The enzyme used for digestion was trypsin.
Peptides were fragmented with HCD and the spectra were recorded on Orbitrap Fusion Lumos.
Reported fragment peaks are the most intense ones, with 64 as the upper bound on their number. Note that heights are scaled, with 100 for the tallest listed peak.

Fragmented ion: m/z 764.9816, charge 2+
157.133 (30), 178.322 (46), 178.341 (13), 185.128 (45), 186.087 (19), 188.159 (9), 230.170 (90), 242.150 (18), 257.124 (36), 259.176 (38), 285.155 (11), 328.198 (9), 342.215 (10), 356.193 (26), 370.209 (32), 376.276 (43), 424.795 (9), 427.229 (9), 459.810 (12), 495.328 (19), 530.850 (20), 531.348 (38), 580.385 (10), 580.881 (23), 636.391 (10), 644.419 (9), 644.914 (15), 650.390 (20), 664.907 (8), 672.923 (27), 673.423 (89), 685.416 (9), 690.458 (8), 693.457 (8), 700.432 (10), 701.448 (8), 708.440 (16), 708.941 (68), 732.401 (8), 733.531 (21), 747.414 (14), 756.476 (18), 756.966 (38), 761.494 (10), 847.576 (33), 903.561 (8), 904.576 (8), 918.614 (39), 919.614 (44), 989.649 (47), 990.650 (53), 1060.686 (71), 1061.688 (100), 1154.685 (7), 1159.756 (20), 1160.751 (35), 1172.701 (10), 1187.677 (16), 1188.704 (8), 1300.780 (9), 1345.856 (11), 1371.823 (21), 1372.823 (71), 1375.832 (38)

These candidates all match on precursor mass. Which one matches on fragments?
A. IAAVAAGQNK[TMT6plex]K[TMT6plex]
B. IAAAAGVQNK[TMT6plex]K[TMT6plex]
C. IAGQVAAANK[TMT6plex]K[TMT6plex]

Answer C: IAGQVAAANK[TMT6plex]K[TMT6plex]. Matched b and y ions per candidate: 6 for A, 6 for B and 15 for C.

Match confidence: very strong
Fragment assignments:
m/z 157.133: a2
m/z 185.128: b2
m/z 230.170: intact tag
m/z 242.150: b3
m/z 257.124: internal AGQ
m/z 285.155: internal GQV
m/z 342.215: a4
m/z 356.193: internal AGQV
m/z 370.209: b4
m/z 376.276: y1
m/z 495.328: y5++
m/z 530.850: y6++
m/z 580.385: y7++
m/z 672.923: y9++
m/z 708.440: y10++
m/z 733.531: y2
m/z 756.476: precursor-NH3++
m/z 847.576: y3
m/z 918.614: y4
m/z 919.614: y4 iso1
m/z 989.649: y5
m/z 990.650: y5 iso1
m/z 1060.686: y6
m/z 1159.756: y7